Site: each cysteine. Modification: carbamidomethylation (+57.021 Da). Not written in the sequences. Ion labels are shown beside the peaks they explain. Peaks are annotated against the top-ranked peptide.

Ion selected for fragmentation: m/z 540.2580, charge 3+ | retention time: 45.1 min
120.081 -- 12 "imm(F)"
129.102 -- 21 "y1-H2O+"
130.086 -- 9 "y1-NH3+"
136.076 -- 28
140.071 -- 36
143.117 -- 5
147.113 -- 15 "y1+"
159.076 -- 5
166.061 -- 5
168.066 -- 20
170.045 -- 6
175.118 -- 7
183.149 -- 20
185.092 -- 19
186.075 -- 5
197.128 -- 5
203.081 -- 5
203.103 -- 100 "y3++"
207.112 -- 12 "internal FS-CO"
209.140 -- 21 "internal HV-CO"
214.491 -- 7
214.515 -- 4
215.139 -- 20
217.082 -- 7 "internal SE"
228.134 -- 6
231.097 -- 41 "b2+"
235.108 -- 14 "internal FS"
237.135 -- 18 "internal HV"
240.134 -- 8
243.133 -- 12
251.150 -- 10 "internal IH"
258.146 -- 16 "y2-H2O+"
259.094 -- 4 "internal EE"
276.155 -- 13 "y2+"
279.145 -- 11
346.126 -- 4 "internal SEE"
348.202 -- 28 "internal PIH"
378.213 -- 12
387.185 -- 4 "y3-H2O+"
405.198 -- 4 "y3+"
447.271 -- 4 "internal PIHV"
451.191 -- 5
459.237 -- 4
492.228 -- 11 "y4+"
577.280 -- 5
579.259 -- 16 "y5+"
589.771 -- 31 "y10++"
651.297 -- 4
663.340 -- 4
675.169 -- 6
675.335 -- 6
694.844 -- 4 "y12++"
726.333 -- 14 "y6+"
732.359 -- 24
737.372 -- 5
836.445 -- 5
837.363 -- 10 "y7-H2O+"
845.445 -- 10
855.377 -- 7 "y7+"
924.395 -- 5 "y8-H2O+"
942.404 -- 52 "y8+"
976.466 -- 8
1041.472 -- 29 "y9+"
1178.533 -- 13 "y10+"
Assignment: TEPIHVSEFSSEEK (99%)
Formula: C70H107N17O27 | Matched intensity: 62% | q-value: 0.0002 | Protein's organism: Mus musculus | Observed mass: 1617.752 Da

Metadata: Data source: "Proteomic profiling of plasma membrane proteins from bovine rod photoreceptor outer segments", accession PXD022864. Species listed for the study: Bos taurus and Mus musculus. Conditions of this sample: material: retina serial section; section number: 2. Protease used: trypsin. Peptides were fragmented with HCD and the spectra were recorded on Q Exactive HF.